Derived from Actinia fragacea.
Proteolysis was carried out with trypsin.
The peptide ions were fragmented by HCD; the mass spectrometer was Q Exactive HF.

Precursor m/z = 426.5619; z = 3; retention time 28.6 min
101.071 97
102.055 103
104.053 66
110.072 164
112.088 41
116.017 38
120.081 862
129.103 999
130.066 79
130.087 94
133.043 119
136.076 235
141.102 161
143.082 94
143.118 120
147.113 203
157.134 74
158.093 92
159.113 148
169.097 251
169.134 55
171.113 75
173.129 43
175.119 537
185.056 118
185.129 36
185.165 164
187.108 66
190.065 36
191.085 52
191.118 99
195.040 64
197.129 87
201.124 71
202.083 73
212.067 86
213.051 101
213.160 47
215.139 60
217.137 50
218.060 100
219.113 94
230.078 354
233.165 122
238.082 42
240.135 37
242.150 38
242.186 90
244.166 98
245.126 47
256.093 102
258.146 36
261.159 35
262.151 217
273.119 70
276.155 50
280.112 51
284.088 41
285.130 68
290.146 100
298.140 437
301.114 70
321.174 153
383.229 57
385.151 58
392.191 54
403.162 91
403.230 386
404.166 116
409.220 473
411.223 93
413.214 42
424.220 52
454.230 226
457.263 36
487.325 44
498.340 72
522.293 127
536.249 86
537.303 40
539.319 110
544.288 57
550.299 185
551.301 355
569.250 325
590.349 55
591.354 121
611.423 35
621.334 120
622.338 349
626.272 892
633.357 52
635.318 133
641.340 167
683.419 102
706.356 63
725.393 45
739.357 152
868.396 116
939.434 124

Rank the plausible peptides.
{"LKPAEIGC[Carbamidomethyl]FSR": "98%"}

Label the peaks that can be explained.
| m/z | ion |
|---|---|
| 102.055 | Imm-E |
| 112.088 | Imm-R-NH3 |
| 120.081 | Imm-F |
| 133.043 | Imm-C(cam) |
| 158.093 | y1-NH3 |
| 175.119 | y1 |
| 197.129 | b4-NH3^2 |
| 242.186 | b2 |
| 245.126 | y2-NH3 |
| 261.159 | b5-H2O^2 |
| 262.151 | y2 |
| 285.130 | y4^2 |
| 298.140 | internal PAE |
| 392.191 | y3-NH3 |
| 409.220 | y3 |
| 411.223 | internal PAEI |
| 522.293 | b5-NH3 |
| 539.319 | b5 |
| 569.250 | y4 |
| 626.272 | y5 |
| 739.357 | y6 |
| 868.396 | y7 |
| 939.434 | y8 |
Looks chimeric with: NDAFDLR, charge 2, m/z 425.71; its peaks: b2 230.078, b3 301.114, y3 403.230, y4 550.299, y5 621.334